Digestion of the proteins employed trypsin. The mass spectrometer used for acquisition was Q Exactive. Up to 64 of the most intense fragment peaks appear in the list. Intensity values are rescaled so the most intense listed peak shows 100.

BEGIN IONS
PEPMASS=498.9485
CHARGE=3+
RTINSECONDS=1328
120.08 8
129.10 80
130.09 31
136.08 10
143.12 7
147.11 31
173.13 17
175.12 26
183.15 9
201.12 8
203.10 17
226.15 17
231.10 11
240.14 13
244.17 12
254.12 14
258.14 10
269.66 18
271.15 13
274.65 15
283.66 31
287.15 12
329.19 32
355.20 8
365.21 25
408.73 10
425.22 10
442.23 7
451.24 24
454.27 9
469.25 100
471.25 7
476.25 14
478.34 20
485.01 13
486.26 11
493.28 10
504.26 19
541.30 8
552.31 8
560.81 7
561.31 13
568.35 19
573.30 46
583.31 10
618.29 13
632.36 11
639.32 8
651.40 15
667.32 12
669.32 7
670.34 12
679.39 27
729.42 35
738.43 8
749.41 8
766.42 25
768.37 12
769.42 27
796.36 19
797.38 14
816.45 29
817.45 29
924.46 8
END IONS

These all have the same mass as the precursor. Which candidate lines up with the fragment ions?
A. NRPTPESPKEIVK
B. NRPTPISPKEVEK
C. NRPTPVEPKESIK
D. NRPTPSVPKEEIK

B fits best.

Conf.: 99%
Ion assignments: y1-H2O (129.10); y1-NH3 (130.09); y1 (147.11); internal-IS-CO (173.13); internal-IS (201.12); internal-PK (226.15); b2-NH3 (254.12); y2-H2O (258.14); b2 (271.15); b5-H2O++ (274.65); b5++ (283.66); internal-PKE (355.20); y6++ (365.21); y7++ (408.73); internal-SPKE (442.23); b4-H2O (451.24); internal-PKEV (454.27); b4 (469.25); y4-H2O (486.26); p-NH3+++ (493.28); y4 (504.26); b10++ (560.81); internal-PKEVE (583.31); y5 (632.36); a6 (651.40); b6 (679.39); y6 (729.42); a7 (738.43); b7 (766.42); y7 (816.45); y7 iso1 (817.45)